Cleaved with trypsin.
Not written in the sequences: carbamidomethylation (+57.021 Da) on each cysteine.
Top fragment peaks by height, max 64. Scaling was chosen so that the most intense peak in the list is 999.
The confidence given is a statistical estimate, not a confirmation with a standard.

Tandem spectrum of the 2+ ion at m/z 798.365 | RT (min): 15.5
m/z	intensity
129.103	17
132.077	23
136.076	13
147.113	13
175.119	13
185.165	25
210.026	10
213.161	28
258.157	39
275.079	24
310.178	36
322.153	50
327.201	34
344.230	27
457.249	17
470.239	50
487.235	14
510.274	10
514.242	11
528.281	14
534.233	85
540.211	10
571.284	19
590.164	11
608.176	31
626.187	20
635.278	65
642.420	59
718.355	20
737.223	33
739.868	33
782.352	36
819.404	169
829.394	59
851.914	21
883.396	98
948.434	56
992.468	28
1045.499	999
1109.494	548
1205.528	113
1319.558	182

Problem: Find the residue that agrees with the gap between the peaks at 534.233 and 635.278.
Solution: The step is 101.045; threonine (T) has residue mass 101.048 and matches it.

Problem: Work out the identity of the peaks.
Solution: y1+ +R 175.12, y2+ +M[+15.9949] 322.15, y4+ +PD 534.23, y5+ +T 635.28, y6+ +F 782.35, y7+ +T 883.40, y9+ +PE 1109.49, b2+ +LV 213.16, b3+ +N 327.20, b4+ +C 487.24, y2-CH4SO+ 258.16, y4-CH4SO+ 470.24, y5-CH4SO+ 571.28, y6-CH4SO+ 718.36, y7-CH4SO+ 819.40, y9-CH4SO+ 1045.50, y10-CH4SO+ 1205.53, b3-NH3+ 310.18, a2+ 185.17

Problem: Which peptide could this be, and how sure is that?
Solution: LVNCPETFTPDM[+15.9949]R
Match probability: 99%

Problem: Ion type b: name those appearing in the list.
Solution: b2, b3 and b4.

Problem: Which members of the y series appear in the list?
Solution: y1, y2, y4, y5, y6, y7 and y9.

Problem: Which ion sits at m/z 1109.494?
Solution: The peak at m/z 1109.494 is the ion y9+, which here means the last 9 residues (PETFTPDMR), charge 1+.

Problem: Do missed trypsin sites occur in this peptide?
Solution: Zero.